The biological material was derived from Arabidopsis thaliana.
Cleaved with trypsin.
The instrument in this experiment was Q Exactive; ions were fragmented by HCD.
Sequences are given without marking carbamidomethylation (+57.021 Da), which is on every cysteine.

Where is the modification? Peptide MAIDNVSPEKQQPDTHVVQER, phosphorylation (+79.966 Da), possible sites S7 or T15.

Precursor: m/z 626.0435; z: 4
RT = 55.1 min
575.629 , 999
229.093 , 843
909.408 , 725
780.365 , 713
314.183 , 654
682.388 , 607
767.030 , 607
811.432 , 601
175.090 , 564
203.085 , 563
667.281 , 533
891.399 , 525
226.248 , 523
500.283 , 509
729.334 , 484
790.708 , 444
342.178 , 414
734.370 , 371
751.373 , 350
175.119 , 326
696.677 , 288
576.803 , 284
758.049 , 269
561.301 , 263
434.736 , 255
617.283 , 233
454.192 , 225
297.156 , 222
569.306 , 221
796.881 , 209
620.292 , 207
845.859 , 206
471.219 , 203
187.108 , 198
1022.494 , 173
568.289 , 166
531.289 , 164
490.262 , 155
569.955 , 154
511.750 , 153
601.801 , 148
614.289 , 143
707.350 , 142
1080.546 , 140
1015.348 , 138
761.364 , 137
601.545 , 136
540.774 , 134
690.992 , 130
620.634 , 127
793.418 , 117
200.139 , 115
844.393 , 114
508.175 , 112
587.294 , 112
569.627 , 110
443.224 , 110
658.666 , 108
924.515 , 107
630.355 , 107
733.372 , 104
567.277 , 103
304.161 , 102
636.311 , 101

The modification is located at S7, i.e. MAIDNVS(ph)PEKQQPDTHVVQER. Ion evidence (y7²⁺ at 434.736, y9²⁺ at 540.774 and y9 at 1080.546) fits S7, not T15.

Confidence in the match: 0.99
Fragment matches: 175.09 [a2], 175.12 [y1], 203.09 [b2], 304.16 [y2], 434.74 [y7²⁺], 531.29 [y4], 540.77 [y9²⁺], 601.55 [p-H3PO4⁴⁺], 601.80 [p-H3PO4⁴⁺ isotope], 630.36 [y5], 690.99 [y17³⁺], 729.33 [y18³⁺], 767.03 [y19³⁺], 790.71 [y20³⁺], 1080.55 [y9]